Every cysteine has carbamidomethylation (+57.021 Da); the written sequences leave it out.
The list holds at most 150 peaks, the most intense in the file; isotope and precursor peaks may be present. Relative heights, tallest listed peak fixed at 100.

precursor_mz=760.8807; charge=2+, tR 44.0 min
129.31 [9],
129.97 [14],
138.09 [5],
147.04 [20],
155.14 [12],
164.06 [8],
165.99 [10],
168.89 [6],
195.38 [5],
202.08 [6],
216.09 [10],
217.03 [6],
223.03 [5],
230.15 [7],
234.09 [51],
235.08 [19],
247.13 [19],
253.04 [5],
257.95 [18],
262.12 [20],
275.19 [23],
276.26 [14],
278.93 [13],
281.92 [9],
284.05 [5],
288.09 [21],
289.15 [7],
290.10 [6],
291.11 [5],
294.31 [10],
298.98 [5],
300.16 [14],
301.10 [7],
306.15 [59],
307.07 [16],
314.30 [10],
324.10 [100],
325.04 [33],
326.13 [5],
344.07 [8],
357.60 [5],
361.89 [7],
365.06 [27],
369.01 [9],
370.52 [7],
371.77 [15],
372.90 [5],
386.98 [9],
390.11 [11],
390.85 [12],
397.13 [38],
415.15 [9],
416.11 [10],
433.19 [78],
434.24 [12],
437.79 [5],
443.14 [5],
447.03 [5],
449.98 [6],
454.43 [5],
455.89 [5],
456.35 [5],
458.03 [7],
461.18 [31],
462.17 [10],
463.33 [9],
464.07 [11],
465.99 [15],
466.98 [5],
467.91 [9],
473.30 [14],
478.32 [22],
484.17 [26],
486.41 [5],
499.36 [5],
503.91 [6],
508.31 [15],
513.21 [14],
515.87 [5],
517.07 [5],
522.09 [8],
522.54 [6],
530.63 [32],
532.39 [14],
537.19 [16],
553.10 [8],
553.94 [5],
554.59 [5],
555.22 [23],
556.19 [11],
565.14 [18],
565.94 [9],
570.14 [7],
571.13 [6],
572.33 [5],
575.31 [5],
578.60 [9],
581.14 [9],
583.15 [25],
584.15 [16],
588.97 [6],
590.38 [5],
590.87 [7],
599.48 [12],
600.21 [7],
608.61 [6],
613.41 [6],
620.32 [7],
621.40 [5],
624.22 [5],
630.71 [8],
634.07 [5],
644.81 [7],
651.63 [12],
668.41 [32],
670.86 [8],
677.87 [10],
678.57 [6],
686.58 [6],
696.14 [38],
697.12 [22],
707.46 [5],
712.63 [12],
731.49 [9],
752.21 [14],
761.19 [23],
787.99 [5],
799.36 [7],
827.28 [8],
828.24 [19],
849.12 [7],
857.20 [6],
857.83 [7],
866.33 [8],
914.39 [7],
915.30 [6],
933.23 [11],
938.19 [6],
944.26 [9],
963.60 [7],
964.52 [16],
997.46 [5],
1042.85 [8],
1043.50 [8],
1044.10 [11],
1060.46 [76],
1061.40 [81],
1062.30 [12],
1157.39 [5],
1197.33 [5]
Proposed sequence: VSHHPPSDSVLMSK
Assignment confidence: secure, 99%
Other candidates: nothing close
Precursor mass error: +1.0 ppm | Intensity explained: 28% | Backbone bonds with an ion: 8 of 13 | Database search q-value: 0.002 | Precursor neutral mass: 1519.747 Da | Residues whose order the peaks leave open: V1-H3, D8-V10
Peak labels:
ion	m/z
y1	147.04
y2	234.09
y3	365.06
y4	478.32
y7++	390.11
y8	866.33
y10	1060.46
y10++	530.63
y11++	599.48
b3	324.10
b4	461.18
y2-H2O	216.09
b3-H2O	306.15
b4-H2O	443.14
a4	433.19
b10 or y10-NH3	1043.50
b4 isotope	462.17

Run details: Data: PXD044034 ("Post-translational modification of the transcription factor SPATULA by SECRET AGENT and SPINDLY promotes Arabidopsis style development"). Sample origin: Arabidopsis thaliana. The peptides result from digestion with trypsin. Spectra from Orbitrap Fusion, fragmentation method HCD. Expect fragment mass errors of up to 0.5 m/z.